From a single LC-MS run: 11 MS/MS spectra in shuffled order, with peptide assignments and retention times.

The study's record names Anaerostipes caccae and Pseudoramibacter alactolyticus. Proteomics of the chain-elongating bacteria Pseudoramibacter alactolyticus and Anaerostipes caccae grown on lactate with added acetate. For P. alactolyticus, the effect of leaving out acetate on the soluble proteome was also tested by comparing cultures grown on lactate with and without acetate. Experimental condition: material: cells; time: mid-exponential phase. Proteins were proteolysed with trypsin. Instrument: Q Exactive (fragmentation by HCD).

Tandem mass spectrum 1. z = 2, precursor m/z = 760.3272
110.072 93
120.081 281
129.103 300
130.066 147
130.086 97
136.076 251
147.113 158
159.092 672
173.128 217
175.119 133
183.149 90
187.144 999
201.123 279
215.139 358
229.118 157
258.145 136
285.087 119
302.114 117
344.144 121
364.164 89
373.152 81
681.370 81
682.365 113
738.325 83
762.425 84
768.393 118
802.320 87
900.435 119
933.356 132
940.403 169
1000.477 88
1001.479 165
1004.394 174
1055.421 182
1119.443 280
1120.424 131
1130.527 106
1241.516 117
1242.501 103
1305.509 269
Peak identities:
mz,ion
129.103,y(1)-H2O
130.086,y(1)-NH3
136.076,imm Y
147.113,y(1)
159.092,imm W
187.144,a(2)
215.139,b(2)
258.145,y(2)-H2O
302.114,int. WD
373.152,int. WDA
738.325,y(6)-CH4SO
802.320,y(6)
933.356,y(7)
940.403,y(8)-CH4SO
1004.394,y(8)
1119.443,y(9)
1241.516,y(10)-CH4SO
1305.509,y(10)
Possible sequences:
1. TLWDAMTDM[+15.9949]YEK (95%)
2. TLWDAM[+15.9949]TDMYEK (5%)
Elution time: 41.7 minutes

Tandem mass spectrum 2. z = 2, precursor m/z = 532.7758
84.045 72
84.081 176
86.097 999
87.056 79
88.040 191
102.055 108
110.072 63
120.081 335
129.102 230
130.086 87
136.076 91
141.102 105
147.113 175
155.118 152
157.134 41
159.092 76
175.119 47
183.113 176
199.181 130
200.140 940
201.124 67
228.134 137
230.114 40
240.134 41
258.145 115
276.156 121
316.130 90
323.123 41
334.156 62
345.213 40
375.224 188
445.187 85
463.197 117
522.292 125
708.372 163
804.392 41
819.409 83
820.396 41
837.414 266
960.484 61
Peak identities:
mz,ion
84.045,imm E-H2O
84.081,imm K-NH3
86.097,imm L/I
87.056,a(1)
102.055,imm E
120.081,imm F
129.102,y(1)-H2O
130.086,y(1)-NH3
147.113,y(1)
159.092,imm W
200.140,a(2)
228.134,b(2)
258.145,y(2)-H2O
276.156,y(2)
316.130,int. EW
334.156,int. WF
375.224,y(3)
445.187,int. EWF-H2O
463.197,int. EWF
522.292,y(4)
708.372,y(5)
819.409,y(6)-H2O
837.414,y(6)
Possible sequences:
1. NIEWFVEK (99%)
Elution time: 38.9 minutes

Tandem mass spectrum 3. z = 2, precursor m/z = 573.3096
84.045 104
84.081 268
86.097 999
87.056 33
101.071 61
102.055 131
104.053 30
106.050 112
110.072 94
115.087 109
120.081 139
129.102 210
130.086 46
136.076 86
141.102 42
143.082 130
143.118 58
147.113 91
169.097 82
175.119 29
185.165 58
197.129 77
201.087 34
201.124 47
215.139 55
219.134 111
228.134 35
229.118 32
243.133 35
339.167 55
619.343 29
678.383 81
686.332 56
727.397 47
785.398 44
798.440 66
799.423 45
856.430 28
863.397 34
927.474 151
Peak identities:
mz,ion
84.045,imm E-H2O
84.081,imm K-NH3
86.097,imm L/I
102.055,imm E
106.050,y(1)
115.087,a(2)
143.082,b(2)
201.087,int. EA
201.124,y(2)-H2O
215.139,int. LE-CO
219.134,y(2)
243.133,int. LE
339.167,b(4)-H2O
727.397,b(7)
798.440,b(8)
927.474,b(9)
Possible sequences:
1. AAVDKLEAELS (99%)
Elution time: 31.8 minutes

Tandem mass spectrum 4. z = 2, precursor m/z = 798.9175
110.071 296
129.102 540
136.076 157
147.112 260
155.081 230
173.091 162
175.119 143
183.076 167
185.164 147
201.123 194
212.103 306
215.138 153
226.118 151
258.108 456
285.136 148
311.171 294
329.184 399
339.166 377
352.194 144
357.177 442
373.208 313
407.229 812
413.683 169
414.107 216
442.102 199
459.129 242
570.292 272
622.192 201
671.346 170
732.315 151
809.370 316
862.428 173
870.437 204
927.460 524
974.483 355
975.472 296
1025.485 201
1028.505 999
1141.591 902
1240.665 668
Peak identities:
mz,ion
129.102,y(1)-H2O
136.076,imm Y
147.112,y(1)
173.091,a(2)
183.076,b(2)-H2O
215.138,int. LT
258.108,b(3)
329.184,a(4)
339.166,b(4)-H2O
357.177,b(4)
407.229,y(3)
570.292,y(4)
671.346,y(5)
870.437,y(8)
927.460,y(9)
1028.505,y(10)
1141.591,y(11)
1240.665,y(12)
Possible sequences:
1. EAGVVLTGAGATYPYK (99%)
Elution time: 31.7 minutes

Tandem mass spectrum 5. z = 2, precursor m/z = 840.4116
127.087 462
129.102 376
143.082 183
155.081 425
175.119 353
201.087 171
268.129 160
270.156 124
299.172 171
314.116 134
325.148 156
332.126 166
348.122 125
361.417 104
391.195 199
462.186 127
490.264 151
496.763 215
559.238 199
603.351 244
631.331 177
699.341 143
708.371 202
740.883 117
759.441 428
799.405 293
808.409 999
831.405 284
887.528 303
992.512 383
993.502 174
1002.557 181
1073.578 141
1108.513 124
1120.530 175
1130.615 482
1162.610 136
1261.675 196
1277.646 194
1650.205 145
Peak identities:
mz,ion
175.119,y(1)
201.087,b(2)
314.116,b(3)-H2O
332.126,b(3)
391.195,y(3)
490.264,y(4)
603.351,y(5)
759.441,y(7)
808.409,parent-CH4SO++
831.405,parent-H2O++
887.528,y(8)
1002.557,y(9)
1073.578,y(10)
1130.615,y(11)
1277.646,y(12)
Possible sequences:
1. EAMAM[+15.9949]GADKGVLVTDR (95%)
Elution time: 26.1 minutes

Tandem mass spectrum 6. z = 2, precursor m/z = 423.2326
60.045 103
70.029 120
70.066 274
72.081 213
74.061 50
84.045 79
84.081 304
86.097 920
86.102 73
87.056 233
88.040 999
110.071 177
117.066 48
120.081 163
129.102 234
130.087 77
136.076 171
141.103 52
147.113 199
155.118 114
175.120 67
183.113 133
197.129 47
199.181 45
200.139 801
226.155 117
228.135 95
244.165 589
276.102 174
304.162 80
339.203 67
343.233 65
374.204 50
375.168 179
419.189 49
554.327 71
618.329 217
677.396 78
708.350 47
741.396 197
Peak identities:
mz,ion
70.066,imm P
72.081,imm V
84.045,imm Q-NH3
84.081,imm K-NH3
86.097,imm L/I
87.056,a(1)
129.102,y(1)-H2O
130.087,y(1)-NH3
147.113,y(1)
197.129,int. VP
200.139,a(2)
226.155,y(2)-H2O
228.135,b(2)
244.165,y(2)
276.102,int. M[+15.9949]Q
343.233,y(3)
375.168,b(3)
554.327,y(5)-CH4SO
618.329,y(5)
Possible sequences:
1. NIM[+15.9949]QVPK (99%)
Elution time: 21.1 minutes

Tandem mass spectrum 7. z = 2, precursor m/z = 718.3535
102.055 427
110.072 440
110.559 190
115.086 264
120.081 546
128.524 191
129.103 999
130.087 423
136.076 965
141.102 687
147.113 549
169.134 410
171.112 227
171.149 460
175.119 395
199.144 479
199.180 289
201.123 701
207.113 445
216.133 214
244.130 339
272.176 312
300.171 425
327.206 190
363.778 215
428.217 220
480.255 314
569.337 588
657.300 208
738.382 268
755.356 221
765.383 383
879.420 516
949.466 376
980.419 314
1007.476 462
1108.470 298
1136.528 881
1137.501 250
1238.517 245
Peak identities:
mz,ion
102.055,imm E
120.081,imm F
175.119,y(1)
272.176,a(2)
300.171,b(2)
480.255,y(4)
765.383,y(7)
879.420,y(8)
1007.476,y(9)
1136.528,y(10)
Possible sequences:
1. LWEQNGEVFGTR (99%)
Elution time: 32.6 minutes

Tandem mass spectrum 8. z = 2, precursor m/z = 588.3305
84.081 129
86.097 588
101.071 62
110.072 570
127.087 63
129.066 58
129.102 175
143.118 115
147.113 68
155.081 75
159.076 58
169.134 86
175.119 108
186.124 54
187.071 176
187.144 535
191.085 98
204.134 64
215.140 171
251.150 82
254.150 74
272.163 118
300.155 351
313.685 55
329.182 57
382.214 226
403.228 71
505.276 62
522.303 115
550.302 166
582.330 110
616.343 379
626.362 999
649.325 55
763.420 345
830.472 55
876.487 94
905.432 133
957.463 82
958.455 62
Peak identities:
mz,ion
86.097,imm L/I
110.072,imm H
159.076,a(2)
175.119,y(1)
187.071,b(2)
251.150,int. LH
254.150,int. PVG
272.163,a(3)
300.155,b(3)
313.685,y(6)++
382.214,y(7)++
522.303,y(10)-NH3++
550.302,b(5)
626.362,y(6)
763.420,y(7)
Possible sequences:
1. DALLHPVGTPR (99%)
Elution time: 22.4 minutes

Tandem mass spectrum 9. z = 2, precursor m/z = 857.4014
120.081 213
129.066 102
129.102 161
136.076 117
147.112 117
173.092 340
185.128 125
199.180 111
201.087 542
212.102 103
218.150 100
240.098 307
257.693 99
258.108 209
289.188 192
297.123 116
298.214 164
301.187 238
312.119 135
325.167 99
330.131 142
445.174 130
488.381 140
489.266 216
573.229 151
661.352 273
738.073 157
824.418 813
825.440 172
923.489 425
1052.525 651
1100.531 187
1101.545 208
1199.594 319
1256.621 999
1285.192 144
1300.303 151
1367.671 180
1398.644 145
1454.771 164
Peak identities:
mz,ion
120.081,imm F
129.102,y(1)-H2O
136.076,imm Y
147.112,y(1)
173.092,a(2)
201.087,b(2)
218.150,y(2)
240.098,int. EQ-H2O
258.108,int. EQ
289.188,y(3)
312.119,b(3)-H2O
330.131,b(3)
489.266,y(5)
661.352,y(7)
824.418,y(8)
923.489,y(9)
1052.525,y(10)
1199.594,y(11)
1256.621,y(12)
1367.671,y(13)-NH3
Possible sequences:
1. AEEQGFEVYTAAEAAK (99%)
Elution time: 32.5 minutes

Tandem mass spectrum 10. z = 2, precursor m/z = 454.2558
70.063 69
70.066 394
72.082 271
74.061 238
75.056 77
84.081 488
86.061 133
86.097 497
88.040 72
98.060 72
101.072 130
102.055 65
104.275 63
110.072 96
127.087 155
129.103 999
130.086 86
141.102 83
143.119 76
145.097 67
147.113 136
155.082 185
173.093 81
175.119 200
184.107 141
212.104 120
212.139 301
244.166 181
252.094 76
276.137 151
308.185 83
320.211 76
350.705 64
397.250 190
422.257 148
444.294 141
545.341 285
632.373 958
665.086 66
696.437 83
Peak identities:
mz,ion
72.082,imm V
74.061,imm T
84.081,imm K-NH3
86.097,imm L/I
175.119,y(1)
212.139,b(2)-CH4SO
276.137,b(2)
422.257,parent-CH4SO++
444.294,y(4)
545.341,y(5)
632.373,y(6)
Possible sequences:
1. M[+15.9949]KSTGIVR (99%)
Elution time: 15.1 minutes

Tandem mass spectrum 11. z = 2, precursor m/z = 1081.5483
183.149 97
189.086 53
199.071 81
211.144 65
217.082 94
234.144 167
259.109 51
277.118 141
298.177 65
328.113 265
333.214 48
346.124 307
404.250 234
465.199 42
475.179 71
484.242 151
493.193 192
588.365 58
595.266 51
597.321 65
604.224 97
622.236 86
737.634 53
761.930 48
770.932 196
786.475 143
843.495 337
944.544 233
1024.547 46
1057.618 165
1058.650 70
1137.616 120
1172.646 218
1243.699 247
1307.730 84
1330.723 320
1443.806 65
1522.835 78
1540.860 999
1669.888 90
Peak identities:
mz,ion
183.149,int. PL-CO
189.086,a(2)
199.071,b(2)-H2O
211.144,int. PL
217.082,b(2)
234.144,y(2)
259.109,int. EF-H2O
277.118,int. EF
298.177,int. PLS
328.113,b(3)-H2O
333.214,y(3)
346.124,b(3)
404.250,y(4)
465.199,a(4)
475.179,b(4)-H2O
484.242,int. PLSAD
493.193,b(4)
588.365,y(6)
597.321,int. PLSADL
604.224,b(5)-H2O
622.236,b(5)
761.930,y(16)-H2O++
770.932,y(16)++
786.475,y(8)
843.495,y(9)
944.544,y(10)
1057.618,y(11)
1172.646,y(12)
1243.699,y(13)
1330.723,y(14)
1443.806,y(15)
1522.835,y(16)-H2O
1540.860,y(16)
1669.888,y(17)
Possible sequences:
1. DTEFEPLSADLTGPTAIAVSK (99%)
Elution time: 50.9 minutes